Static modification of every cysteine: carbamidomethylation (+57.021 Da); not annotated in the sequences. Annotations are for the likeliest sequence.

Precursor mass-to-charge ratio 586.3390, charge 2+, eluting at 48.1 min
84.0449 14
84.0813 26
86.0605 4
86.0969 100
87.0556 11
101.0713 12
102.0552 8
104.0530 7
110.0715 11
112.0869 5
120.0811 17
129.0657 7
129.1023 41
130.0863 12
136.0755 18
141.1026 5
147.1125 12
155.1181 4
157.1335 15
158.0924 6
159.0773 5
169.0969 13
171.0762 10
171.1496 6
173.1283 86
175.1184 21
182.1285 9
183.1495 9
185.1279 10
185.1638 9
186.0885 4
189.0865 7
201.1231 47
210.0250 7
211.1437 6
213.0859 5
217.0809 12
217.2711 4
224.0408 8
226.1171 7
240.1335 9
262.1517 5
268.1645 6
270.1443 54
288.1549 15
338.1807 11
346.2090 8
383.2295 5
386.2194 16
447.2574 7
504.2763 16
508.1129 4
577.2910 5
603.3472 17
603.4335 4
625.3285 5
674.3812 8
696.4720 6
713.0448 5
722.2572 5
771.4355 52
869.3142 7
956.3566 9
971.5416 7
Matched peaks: 147.1125: y1, 346.2090: y4, 447.2574: y5, 504.2763: y6, 603.3472: y7, 674.3812: y8, 771.4355: y9, 386.2194: y9++, 971.5416: y11, 201.1231: b2, 288.1549: b3, 129.1023: y1-H2O, 130.0863: y1-NH3, 270.1443: b3-H2O, 383.2295: b4-H2O, 173.1283: a2, 101.0713: GA-CO internal, 129.0657: GA internal, 141.1026: PA-CO internal, 159.0773: GT internal, 169.0969: PA internal, 183.1495: LP-CO internal, 211.1437: LP internal, 268.1645: PAV internal, 84.0813: imm(K-NH3), 86.0969: imm(L/I)
Best match: SISLPAVGTGAAK
Match confidence: 99%
Elemental formula: C51H90N14O17
Calculated mass: 1170.6608 Da
Mass error: +2.2 ppm
Bond coverage: 9 of 12
Precursor neutral mass: 1170.663 Da

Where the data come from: Digested with trypsin. Instrument: Q Exactive, HCD.